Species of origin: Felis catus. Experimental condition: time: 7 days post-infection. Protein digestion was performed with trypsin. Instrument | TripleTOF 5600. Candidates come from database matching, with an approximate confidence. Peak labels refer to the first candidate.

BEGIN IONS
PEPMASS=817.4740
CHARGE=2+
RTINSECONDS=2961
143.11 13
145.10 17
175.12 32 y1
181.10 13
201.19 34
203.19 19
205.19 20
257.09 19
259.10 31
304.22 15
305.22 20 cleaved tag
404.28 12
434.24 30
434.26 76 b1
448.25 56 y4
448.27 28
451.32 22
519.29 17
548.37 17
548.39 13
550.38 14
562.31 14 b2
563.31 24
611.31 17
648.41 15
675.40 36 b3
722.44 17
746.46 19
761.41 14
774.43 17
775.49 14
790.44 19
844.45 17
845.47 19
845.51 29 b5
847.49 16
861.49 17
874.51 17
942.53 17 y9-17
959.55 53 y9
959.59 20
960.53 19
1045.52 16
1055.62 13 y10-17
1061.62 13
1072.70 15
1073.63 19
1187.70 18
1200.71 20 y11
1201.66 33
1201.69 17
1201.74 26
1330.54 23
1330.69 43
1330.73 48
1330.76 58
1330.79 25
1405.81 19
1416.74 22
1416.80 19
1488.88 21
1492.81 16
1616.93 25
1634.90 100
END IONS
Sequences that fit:
  (+304.21)-EQIVALLDSVSR - near certain
Calculated monoisotopic mass: 1632.9353 Da; Precursor mass error: -1.2 ppm; Bond coverage: 6 of 11